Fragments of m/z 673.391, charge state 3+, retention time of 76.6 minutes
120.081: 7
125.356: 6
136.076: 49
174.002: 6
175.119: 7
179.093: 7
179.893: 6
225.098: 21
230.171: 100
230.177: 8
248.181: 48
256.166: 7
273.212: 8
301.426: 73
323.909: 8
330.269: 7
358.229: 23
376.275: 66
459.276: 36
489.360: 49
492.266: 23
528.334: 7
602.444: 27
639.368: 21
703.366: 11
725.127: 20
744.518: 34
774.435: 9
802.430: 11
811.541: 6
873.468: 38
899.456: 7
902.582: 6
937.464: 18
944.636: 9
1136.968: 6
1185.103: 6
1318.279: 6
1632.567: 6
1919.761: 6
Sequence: (+229.16)-QTPM(+15.99)YAHSIAALLK(+229.16)
Assignment confidence: 99%
Also possible: none in contention
Modified residues: a TMT 6/10/11-plex tag on the N-terminus, oxidation on M4 and a TMT 6/10/11-plex tag on K14
Chemical formula: C86[13C]8H154N20[15N]2O24S
Theoretical neutral mass: 2017.1436 Da
Intensity explained: 64%
Backbone bonds with an ion: 9 of 13
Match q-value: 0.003
Source protein: HECT domain E3 ubiquitin protein ligase 4 (Hectd4, E9Q2E4)
Residues: 3962-3975
Taxon: Mus musculus
Neutral mass: 2017.151 Da
Residues the ladder does not order: P3-M4, Y5-A6, S8-I9
Ion assignments:
  136.076 Y immonium
  225.098 HS internal
  230.171 intact tag
  256.166 IAA internal
  358.229 b1
  376.275 y1
  459.276 b2
  489.360 y2
  528.334 a3
  602.444 y3
  639.368 b4-CH4SO
  703.366 b4
  744.518 y5
  802.430 b5-CH4SO
  873.468 b6-CH4SO
  937.464 b6
  944.636 y7

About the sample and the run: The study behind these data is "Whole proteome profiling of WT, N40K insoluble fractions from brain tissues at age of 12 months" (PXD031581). Sampled organism(s): Mus musculus. Sample details: run type: fraction series; material: hippocampus; time: 12 months of age; extract: RIPA-insoluble fraction (8 M urea, 2% SDS); tmt mix: wild type and N40K transgenic; fraction: 32. Peptides were generated by digestion with trypsin. Peptides were fragmented with HCD and the spectra were recorded on Q Exactive HF.